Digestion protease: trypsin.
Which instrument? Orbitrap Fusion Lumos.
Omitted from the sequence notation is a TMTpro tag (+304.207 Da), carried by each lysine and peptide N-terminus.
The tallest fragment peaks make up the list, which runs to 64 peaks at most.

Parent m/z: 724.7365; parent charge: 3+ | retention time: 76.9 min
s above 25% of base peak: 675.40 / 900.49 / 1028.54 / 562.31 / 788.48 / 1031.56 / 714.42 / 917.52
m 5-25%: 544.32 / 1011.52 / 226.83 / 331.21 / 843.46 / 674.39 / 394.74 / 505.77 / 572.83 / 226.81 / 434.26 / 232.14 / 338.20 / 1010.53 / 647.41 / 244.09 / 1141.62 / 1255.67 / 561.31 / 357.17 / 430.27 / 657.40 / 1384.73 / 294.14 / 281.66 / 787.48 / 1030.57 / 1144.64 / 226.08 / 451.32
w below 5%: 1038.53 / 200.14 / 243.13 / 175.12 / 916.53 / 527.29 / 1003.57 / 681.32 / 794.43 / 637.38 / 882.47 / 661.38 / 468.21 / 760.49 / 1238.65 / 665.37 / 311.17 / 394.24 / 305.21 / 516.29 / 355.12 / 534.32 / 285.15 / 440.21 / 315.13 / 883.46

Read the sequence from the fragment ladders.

Neutral mass 2171.188 Da (precursor m/z 724.7365, 3+).

The y ladder begins at 19.018 (water plus a proton) and is read from the C-terminus:
y1 175.12: +156.10 = R
y2 232.14: +57.02 = G
y3 331.21: +99.07 = V
y4 430.27: +99.06 = V
y5 544.32: +114.05 = N
y6 657.40: +113.08 = L/I
y7 714.42: +57.02 = G
y8 843.46: +129.04 = E
y9 900.49: +57.03 = G
y10 1028.54: +128.05 = Q
y11 1141.62: +113.08 = L/I
y12 1255.67: +114.05 = N
From the final y ion to the whole peptide (MH+): 916.52 = an open gap

Start at 1.007 (a proton) and follow the b series from the N-terminus:
b1 434.26: +433.25 = E with the terminal +304.21
b2 562.31: +128.05 = Q
b3 675.40: +113.09 = L/I
b4 788.48: +113.08 = L/I
b5 917.52: +129.04 = E
b6 1031.56: +114.04 = N
b7 1144.64: +113.08 = L/I

Peptide: EQLIENIQGEGINVVGR | calculated mass: 2171.187 Da. The ladders do not distinguish L from I.

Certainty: very high
Ions assigned:
175.12,y(1)+
232.14,y(2)+
331.21,y(3)+
430.27,y(4)+
544.32,y(5)+
657.40,y(6)+
714.42,y(7)+
843.46,y(8)+
900.49,y(9)+
1028.54,y(10)+
1141.62,y(11)+
1255.67,y(12)+
434.26,b(1)+
562.31,b(2)+
675.40,b(3)+
788.48,b(4)+
917.52,b(5)+
1031.56,b(6)+
1144.64,b(7)+
527.29,y(5)-NH3+
882.47,y(9)-H2O+
883.46,y(9)-NH3+
1010.53,y(10)-H2O+
1011.52,y(10)-NH3+
505.77,y(10)-H2O++
1238.65,y(12)-NH3+
534.32,a(2)+
647.41,a(3)+
760.49,a(4)+
1003.57,a(6)+
226.08,EN-H2O internal
243.13,IE internal
244.09,EN internal
285.15,GIN internal
315.13,QGE internal
357.17,IEN internal
305.21,intact tag